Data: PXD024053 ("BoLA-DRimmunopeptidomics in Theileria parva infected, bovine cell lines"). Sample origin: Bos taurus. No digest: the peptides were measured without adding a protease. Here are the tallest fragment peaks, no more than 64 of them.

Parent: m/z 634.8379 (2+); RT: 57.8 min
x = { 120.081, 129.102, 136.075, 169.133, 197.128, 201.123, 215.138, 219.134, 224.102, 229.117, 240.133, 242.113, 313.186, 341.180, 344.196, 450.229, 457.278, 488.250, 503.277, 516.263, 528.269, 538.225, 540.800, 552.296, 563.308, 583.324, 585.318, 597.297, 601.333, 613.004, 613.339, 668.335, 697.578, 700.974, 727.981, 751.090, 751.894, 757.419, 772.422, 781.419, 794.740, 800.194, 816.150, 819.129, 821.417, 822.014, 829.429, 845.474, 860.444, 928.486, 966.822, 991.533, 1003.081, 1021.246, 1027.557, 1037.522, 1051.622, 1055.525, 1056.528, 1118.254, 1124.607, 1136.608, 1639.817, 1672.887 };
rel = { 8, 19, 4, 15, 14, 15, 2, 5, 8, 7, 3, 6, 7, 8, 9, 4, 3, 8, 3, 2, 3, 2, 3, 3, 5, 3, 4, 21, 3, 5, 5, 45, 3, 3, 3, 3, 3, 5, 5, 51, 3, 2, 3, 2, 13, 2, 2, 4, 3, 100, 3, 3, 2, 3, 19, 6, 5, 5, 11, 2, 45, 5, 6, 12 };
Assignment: GSPVFIAFRSST
Reliability: confident, 99%
Other contenders: none
Modifications: none
Formula: C58H89N15O17
Calculated monoisotopic mass: 1267.6561 Da
Mass error: +4.1 ppm
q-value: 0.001
Protein match: CD166 antigen (ALCAM, Q9BH13)
Neutral mass: 1267.661 Da
Order not shown by the fragments: G1-S2, R9-T12
Labelled peaks:
120.081  imm F
169.133  internal PV-CO
197.128  internal PV
224.102  b3-H2O
242.113  b3
313.186  a4
341.180  b4
344.196  internal PVF
450.229  y4
457.278  internal PVFI
488.250  b5
583.324  b6-H2O
597.297  y5
601.333  b6
668.335  y6
781.419  y7
928.486  y8
1027.557  y9
1124.607  y10